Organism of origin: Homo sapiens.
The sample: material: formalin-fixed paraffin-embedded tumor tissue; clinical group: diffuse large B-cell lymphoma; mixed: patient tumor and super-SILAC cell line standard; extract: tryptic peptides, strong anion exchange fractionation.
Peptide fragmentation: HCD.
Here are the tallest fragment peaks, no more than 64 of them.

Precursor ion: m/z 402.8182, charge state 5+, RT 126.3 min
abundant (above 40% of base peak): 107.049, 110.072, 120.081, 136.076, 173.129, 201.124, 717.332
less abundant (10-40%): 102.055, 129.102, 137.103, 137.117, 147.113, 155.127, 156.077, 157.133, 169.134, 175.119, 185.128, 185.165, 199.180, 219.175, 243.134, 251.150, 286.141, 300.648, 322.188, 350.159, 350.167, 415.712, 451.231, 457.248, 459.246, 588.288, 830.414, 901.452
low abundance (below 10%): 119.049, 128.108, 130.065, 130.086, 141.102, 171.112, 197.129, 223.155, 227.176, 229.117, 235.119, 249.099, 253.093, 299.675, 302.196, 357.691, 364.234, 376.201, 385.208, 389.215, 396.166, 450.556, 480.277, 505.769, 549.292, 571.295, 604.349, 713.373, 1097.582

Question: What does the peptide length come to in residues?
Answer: A total of 17 residues.

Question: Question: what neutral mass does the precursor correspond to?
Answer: The calculation (m/z − 1.00728) × 5 returns 2009.055 Da.

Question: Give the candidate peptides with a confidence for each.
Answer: TVLHIPHDPVALEEHFR
Estimated confidence: secure
Other candidates: n/a

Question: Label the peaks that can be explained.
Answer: {"120.08": "imm F", "110.07": "imm H", "173.13": "a_2", "717.33": "y_5", "201.12": "b_2", "185.13": "internal AL", "157.13": "internal AL-CO", "169.13": "internal PV-CO", "251.15": "internal LH", "175.12": "y_1", "457.25": "b_8(2+)", "588.29": "y_4", "322.19": "y_2", "451.23": "y_7(2+)", "459.25": "y_3", "901.45": "y_7", "243.13": "internal LE", "415.71": "y_6(2+)", "102.06": "imm E", "350.17": "y_5-H2O(2+)", "830.41": "y_6", "549.29": "y_9(2+)", "223.16": "internal LH-CO", "235.12": "internal PH", "364.23": "internal LHI", "197.13": "internal PV", "450.56": "y_11(3+)", "1097.58": "y_9", "505.77": "b_9(2+)", "253.09": "internal HD", "171.11": "internal VA"}